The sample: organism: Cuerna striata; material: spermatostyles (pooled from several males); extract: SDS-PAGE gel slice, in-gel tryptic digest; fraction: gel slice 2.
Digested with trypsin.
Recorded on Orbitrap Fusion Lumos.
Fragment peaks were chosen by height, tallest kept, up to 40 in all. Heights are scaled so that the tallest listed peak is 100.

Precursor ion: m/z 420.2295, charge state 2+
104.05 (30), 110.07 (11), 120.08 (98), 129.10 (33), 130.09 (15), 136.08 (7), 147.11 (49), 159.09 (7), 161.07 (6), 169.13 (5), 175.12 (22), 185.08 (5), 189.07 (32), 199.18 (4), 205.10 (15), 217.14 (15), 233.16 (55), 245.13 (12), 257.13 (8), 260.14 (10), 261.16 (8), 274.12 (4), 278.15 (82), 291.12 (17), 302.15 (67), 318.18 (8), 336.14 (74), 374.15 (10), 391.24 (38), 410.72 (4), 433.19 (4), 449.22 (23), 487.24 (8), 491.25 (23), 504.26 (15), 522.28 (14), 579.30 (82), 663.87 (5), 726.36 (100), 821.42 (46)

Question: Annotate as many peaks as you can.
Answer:
- 726.36: y6
- 120.08: Imm-F
- 579.30: y5
- 278.15: y2
- 336.14: int(FGM)
- 302.15: int(GML)
- 233.16: a2
- 147.11: y1
- 391.24: y3
- 129.10: y1-H2O
- 189.07: int(GM)
- 104.05: Imm-M
- 449.22: b4
- 217.14: int(ML-CO)
- 130.09: y1-NH3
- 205.10: int(FG)
- 522.28: y4
- 245.13: int(ML)
- 260.14: y2-H2O
- 261.16: b2
- 318.18: b3
- 161.07: int(GM-CO)
- 433.19: int(GMLM)

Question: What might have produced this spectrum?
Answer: IFGMLMK
Estimated confidence: 0.99

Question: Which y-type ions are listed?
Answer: y1, y2, y3, y4, y5 and y6.

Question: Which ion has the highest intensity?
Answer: The peak at m/z 726.36 is the ion y6, which here means the last 6 residues (FGMLMK), charge 1+.

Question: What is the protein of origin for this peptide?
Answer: Proline dehydrogenase (g.11201, A0A1B6GEX6, Cuerna arida), residues 116 to 122.

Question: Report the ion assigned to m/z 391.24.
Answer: m/z 391.24: y3, the last 3 residues (LMK), charge 1+.